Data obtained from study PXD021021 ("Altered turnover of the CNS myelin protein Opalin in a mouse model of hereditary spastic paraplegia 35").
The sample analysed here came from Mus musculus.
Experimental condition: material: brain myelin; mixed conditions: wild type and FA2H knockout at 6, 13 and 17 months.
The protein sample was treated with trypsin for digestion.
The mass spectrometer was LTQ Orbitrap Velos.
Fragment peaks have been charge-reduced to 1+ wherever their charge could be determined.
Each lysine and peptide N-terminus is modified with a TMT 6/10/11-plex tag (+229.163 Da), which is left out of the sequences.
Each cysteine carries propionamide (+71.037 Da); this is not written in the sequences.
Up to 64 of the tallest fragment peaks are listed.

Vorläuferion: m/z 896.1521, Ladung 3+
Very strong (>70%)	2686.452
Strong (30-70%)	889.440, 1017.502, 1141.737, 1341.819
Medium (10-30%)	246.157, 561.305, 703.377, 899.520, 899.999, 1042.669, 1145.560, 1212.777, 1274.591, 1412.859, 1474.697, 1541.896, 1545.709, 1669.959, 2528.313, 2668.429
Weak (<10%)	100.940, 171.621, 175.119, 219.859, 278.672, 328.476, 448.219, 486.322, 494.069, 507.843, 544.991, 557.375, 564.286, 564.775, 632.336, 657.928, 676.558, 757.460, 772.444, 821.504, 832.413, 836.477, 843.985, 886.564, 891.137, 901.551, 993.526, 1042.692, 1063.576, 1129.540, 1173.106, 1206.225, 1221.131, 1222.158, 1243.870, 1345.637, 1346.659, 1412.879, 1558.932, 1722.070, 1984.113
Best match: AKLEAAVAEAEQQGEAALSDAR
Confidence: very strong
Chemical formula: C108[13C]8H194N30[15N]2O40
Explained intensity: 75%
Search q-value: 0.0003
Precursor neutral mass: 2685.434 Da
Order not fixed by the main ion series: A1-A5, S19-D20
Ion assignments:
| m/z | ion |
|---|---|
| 2686.452 | prec |
| 1341.819 | b9 |
| 1141.737 | b7 |
| 1017.502 | y10 |
| 889.440 | y9 |
| 1541.896 | b11 |
| 1412.859 | b10 |
| 246.157 | y2 |
| 1212.777 | b8 |
| 1042.669 | b6 |
| 1145.560 | y11 |
| 1274.591 | y12 |
| 1669.959 | b12 |
| 703.377 | y7 |
| 1545.709 | y15 |
| 1474.697 | y14 |
| 899.520 | b13^2+ |
| 561.305 | y5 |
| 1345.637 | y13 |
| 448.219 | y4 |
| 632.336 | y6 |
| 486.322 | b5^2+ |
| 832.413 | y8 |
| 175.119 | y1 |
| 564.286 | y11-H2O^2+ |
| 1063.576 | b17^2+ |
| 564.775 | y11-NH3^2+ |